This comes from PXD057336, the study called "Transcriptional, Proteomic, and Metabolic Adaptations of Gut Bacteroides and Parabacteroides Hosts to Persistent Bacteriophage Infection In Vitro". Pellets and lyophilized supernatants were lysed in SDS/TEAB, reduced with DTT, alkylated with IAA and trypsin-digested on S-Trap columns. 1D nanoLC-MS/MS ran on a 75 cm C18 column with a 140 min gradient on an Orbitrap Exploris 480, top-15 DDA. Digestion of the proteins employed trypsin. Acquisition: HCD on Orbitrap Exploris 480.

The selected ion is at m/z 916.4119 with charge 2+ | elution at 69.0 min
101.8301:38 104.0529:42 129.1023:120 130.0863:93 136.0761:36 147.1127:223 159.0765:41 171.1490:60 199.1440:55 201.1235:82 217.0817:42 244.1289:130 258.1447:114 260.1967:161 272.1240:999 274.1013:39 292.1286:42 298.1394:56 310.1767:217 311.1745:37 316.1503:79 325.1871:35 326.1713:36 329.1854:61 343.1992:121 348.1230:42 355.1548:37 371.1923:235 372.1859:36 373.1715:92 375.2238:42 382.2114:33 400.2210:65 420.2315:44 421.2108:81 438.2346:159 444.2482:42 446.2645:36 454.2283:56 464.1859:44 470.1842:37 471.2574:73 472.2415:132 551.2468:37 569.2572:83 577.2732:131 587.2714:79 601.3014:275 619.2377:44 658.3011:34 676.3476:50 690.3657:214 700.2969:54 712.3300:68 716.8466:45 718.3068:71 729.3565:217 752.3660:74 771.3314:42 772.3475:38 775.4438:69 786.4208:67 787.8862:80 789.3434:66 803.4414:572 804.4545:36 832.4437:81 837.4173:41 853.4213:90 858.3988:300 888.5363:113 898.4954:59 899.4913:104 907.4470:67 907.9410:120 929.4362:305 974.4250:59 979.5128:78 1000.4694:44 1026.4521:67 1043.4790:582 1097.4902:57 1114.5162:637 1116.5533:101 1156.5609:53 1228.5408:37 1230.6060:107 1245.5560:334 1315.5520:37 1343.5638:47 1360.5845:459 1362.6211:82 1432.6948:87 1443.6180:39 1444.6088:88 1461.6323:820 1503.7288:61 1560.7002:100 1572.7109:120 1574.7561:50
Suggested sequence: GDVVTDMANAEQYQYK (confidence 99%)
Mods: none | Mass error: -0.1 ppm | Explained intensity: 67% | Bonds covered: 13 of 15 | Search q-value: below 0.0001 | Measured neutral mass: 1830.809 Da | Order taken from the database: G1-V3
Peak annotations: 147.1127 -> y1 +K; 310.1767 -> y2 +Y; 438.2346 -> y3 +Q; 601.3014 -> y4 +Y; 729.3565 -> y5 +Q; 858.3988 -> y6 +E; 929.4362 -> y7 +A; 1043.4790 -> y8 +N; 1114.5162 -> y9 +A; 1245.5560 -> y10 +M; 1360.5845 -> y11 +D; 1461.6323 -> y12 +T; 1560.7002 -> y13 +V; 272.1240 -> b3 +GDV; 371.1923 -> b4 +V; 472.2415 -> b5 +T; 587.2714 -> b6 +D; 718.3068 -> b7 +M; 789.3434 -> b8 +A; 974.4250 -> b10 +NA; 129.1023 -> y1-18; 130.0863 -> y1-17; 421.2108 -> y3-17; 712.3300 -> y5-17; 1026.4521 -> y8-17; 1097.4902 -> y9-17; 1228.5408 -> y10-17; 1343.5638 -> y11-17; 1443.6180 -> y12-18; 1444.6088 -> y12-17; 772.3475 -> y13-17(2+); 454.2283 -> b5-18; 569.2572 -> b6-18; 700.2969 -> b7-18; 771.3314 -> b8-18; 244.1289 -> a3; 343.1992 -> a4; 444.2482 -> a5; 171.1490 -> internal VV-28; 199.1440 -> internal VV; 201.1235 -> internal VT; 217.0817 -> internal TD; 292.1286 -> internal QY; 298.1394 -> internal VTD-18; 316.1503 -> internal VTD; 348.1230 -> internal TDM; 104.0529 -> M immonium; 136.0761 -> Y immonium